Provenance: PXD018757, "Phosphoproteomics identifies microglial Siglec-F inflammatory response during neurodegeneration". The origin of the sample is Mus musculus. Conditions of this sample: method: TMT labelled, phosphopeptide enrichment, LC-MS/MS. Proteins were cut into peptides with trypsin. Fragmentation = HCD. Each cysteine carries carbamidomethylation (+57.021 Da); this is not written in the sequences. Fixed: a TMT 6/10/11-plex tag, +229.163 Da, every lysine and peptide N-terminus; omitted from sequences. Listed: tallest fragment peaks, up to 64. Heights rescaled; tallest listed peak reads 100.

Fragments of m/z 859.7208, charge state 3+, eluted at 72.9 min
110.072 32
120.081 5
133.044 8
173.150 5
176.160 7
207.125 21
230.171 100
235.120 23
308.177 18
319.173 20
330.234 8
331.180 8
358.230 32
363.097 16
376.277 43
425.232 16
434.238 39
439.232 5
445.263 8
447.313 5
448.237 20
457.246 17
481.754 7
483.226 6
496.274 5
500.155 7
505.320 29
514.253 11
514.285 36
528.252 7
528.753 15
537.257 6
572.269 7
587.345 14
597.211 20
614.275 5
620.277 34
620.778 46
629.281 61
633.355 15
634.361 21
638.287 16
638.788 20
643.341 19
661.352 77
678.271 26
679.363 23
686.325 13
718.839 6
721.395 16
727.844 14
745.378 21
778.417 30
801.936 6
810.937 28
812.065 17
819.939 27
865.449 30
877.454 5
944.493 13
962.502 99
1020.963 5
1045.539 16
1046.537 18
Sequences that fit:
1. QSS(ph)FPHCSDLM(ox)PSGSEEK [fairly high]
2. QSSFPHCS(ph)DLM(ox)PSGSEEK [very low]
Mods: phosphorylation on S3 and oxidation on M11
Chemical formula: C99[13C]8H168N25[15N]2O40PS2
Calculated mass: 2576.1330 Da
Protein: Potassium voltage-gated channel subfamily A member 4 (Kcna4, Q61423)
Location: 99-116
Organism: Mus musculus
Explained peaks (first sequence):
  376.277 y1
  505.320 y2
  634.361 y3
  721.395 y4
  778.417 y5
  865.449 y6
  962.502 y7
  481.754 y7^2
  358.230 b1
  445.263 b2
  678.271 b9^2
  944.493 y7-H2O
  1045.539 y8-CH4SO
  514.285 b3-H3PO4
  661.352 b4-H3PO4
  448.237 b6-H3PO4^2
  528.252 b7-H3PO4^2
  629.281 b9-H3PO4^2
  330.234 a1
  207.125 int PH-CO
  235.120 int PH
  363.097 int CSD
  500.155 int HCSD
  597.211 int PHCSD
  110.072 imm H
  120.081 imm F
  133.044 imm C(cam)
  230.171 intact tag
  1046.537 y8-CH4SO 13C